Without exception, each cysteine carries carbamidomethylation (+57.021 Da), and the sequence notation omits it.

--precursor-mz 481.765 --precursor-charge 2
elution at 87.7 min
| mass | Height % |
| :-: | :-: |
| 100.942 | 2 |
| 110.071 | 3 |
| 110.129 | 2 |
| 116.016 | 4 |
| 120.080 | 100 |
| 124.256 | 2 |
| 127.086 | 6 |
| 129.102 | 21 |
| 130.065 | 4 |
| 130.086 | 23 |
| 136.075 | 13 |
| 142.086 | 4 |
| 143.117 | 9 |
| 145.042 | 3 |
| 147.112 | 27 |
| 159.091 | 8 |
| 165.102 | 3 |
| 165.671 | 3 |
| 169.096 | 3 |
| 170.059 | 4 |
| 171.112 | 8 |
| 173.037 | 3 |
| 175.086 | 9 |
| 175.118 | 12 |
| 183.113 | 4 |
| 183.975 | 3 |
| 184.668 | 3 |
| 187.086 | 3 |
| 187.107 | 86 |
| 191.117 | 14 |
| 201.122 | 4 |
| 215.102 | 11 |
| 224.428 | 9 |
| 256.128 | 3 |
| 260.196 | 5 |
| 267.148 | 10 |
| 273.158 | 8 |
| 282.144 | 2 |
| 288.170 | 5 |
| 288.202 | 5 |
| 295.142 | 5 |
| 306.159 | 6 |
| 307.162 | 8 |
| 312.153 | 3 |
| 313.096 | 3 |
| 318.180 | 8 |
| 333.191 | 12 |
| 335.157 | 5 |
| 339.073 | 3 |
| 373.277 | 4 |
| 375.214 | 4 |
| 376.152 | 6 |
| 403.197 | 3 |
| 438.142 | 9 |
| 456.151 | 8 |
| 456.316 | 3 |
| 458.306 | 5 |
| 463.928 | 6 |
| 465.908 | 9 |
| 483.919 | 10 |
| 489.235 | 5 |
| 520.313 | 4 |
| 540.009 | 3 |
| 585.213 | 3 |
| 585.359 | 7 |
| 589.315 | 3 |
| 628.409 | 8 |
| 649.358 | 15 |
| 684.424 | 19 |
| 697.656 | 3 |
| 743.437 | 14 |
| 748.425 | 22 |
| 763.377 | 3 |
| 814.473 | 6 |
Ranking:
1) DVVEM(ox)LLK | 0.99
Modifications: oxidation on M5 | Formula: C42H75N9O14S | Backbone bonds with an ion: 6 of 7 | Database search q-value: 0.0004
Ions assigned:
* 129.10 = y1-H2O
* 130.09 = y1-NH3
* 147.11 = y1
* 187.11 = a2
* 215.10 = b2
* 260.20 = y2
* 373.28 = y3
* 376.15 = int VEM(ox)
* 456.32 = y4-CH4SO
* 489.24 = int VEM(ox)L
* 520.31 = y4
* 585.36 = y5-CH4SO
* 649.36 = y5
* 684.42 = y6-CH4SO
* 748.43 = y6

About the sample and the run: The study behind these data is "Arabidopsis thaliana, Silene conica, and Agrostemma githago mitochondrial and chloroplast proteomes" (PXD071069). Recorded for this sample: organism: Arabidopsis thaliana; strain: Col-0; material: purified chloroplasts from rosette leaves; time: about 9 weeks after sowing; medium: potting mix, short day (10 h light); extract: PreOmics iST lysis, S-trap tryptic digest. Enzyme used for proteolysis: trypsin. The measurements used Q Exactive HF as the mass spectrometer and HCD for fragmentation.